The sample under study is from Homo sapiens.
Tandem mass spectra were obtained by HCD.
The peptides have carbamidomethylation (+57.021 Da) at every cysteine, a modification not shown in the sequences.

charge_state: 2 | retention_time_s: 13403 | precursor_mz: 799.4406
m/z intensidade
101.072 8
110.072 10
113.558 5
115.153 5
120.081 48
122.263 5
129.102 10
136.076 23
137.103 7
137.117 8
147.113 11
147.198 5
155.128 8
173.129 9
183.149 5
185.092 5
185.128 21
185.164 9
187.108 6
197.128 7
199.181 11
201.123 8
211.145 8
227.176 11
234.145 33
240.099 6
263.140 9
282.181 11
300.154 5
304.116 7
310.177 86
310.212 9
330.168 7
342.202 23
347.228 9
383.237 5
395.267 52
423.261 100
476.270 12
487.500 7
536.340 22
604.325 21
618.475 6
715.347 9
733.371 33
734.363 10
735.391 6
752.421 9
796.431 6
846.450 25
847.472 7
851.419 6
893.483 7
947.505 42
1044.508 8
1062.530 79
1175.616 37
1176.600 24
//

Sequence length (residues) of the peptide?
Length: 14 residues.

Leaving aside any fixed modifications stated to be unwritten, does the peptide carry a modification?
Yes, it has cyclisation to pyroglutamate on the N-terminus.

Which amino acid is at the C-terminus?
Lysine, written K.

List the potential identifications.
(-17.03)-QVVLLDTLEQEISK [almost certain]

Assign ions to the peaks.
  147.113 y1
  234.145 y2
  347.228 y3
  476.270 y4
  604.325 y5
  733.371 y6
  846.450 y7
  947.505 y8
  1062.530 y9
  1175.616 y10
  310.177 b3
  423.261 b4
  536.340 b5
  752.421 b7
  129.102 y1-H2O
  1044.508 y9-H2O
  735.391 b7-NH3
  282.181 a3
  395.267 a4
  173.129 internal-IS-CO
  199.181 internal-LL-CO
  201.123 internal-IS
  227.176 internal-LL
  330.168 internal-LDT
  342.202 internal-LLD
  101.072 imm(Q)

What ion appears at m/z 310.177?
m/z 310.177 is labelled b3, which refers to the first 3 residues (QVV), charge 1+.

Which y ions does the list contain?
y1, y2, y3, y4, y5, y6, y7, y8, y9 and y10.

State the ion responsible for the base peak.
At m/z 423.261 the ion is b4, which denotes the first 4 residues (QVVL), charge 1+.